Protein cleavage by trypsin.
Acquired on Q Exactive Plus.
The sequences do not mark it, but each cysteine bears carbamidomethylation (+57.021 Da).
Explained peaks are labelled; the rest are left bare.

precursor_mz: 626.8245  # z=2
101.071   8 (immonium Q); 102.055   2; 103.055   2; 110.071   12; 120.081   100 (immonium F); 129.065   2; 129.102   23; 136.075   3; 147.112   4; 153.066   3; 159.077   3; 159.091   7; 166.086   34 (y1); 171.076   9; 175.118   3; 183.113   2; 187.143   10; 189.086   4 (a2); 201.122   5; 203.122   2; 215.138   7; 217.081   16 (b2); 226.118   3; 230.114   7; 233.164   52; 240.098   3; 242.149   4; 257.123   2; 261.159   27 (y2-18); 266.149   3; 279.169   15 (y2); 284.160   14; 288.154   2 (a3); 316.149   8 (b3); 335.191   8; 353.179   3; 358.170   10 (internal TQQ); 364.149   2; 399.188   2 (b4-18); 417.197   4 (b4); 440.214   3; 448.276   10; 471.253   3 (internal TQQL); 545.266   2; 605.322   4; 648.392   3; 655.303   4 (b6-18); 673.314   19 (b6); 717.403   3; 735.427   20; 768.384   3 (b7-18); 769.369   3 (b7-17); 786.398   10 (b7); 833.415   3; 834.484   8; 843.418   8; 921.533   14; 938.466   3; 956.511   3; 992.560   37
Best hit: TDVTQQLSTLF
Chance of being right: 99%
Mods: none
Theoretical neutral mass: 1251.6347 Da
Explained intensity: 46%
Cleavages seen: 7 of 10
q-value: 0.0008
Observed mass: 1251.634 Da
Termini: one end was not made by the enzyme